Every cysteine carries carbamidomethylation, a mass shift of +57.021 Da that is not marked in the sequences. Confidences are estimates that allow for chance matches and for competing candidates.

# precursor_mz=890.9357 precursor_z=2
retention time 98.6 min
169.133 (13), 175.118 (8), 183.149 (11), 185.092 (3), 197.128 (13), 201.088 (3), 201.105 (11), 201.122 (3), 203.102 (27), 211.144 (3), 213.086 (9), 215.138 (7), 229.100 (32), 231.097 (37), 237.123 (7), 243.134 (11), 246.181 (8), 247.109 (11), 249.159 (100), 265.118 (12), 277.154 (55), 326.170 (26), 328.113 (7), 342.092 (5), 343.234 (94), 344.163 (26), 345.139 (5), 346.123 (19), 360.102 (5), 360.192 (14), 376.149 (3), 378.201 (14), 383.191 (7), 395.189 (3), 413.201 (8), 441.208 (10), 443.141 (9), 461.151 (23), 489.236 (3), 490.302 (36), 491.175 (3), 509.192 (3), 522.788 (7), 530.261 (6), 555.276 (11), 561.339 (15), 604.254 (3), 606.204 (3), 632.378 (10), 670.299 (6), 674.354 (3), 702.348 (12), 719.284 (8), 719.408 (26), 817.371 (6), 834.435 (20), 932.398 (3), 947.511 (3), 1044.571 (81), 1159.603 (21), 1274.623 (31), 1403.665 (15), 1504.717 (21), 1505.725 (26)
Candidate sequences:
1. LYTEDDPIDSAAFPVK (confidence 99%)
Modified residues: none
Precursor error: +0.1 ppm
Matched intensity: 83%
Organism: Ruegeria pomeroyi
Neutral mass: 1779.857 Da
Matched peaks: 249.16 [a2], 343.23 [y3], 1044.57 [y10], 277.15 [b2], 231.10 [TE internal], 490.30 [y4], 1274.62 [y12], 203.10 [TE-CO internal], 719.41 [y7], 1505.73 [y14 13C], 326.17 [DPI internal], 461.15 [TEDD internal], 1504.72 [y14], 1159.60 [y11], 834.44 [y8], 346.12 [TED internal], 561.34 [y5], 1403.67 [y13], 360.19 [b3-H2O], 378.20 [b3], 169.13 [PV-CO internal], 197.13 [PV internal], 265.12 [YT internal], 247.11 [YT-H2O internal], 183.15 [PI-CO internal], 555.28 [PIDSAA internal], 632.38 [y6], 213.09 [DP internal], 719.28 [b6-H2O], 413.20 [PIDS internal], 246.18 [y2], 237.12 [YT-CO internal], 522.79 [y10++], 328.11 [DDP internal], 360.10 [EDD internal], 345.14 [DSAA internal], 342.09 [EDD-H2O internal], 604.25 [b5-H2O], 211.14 [PI internal], 947.51 [y9], 489.24 [b4-H2O], 185.09 [DP-CO internal]

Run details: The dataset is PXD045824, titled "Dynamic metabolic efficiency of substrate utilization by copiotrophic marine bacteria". Species in the dataset: Alteromonas macleodii and Ruegeria pomeroyi DSS-3. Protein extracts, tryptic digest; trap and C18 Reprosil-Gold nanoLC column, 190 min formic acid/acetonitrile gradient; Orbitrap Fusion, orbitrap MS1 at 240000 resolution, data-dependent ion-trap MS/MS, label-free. The sample: strain: DSS-3; material: cells; medium: acetate. Digestion protease: trypsin. What were the spectra measured on? Orbitrap Fusion.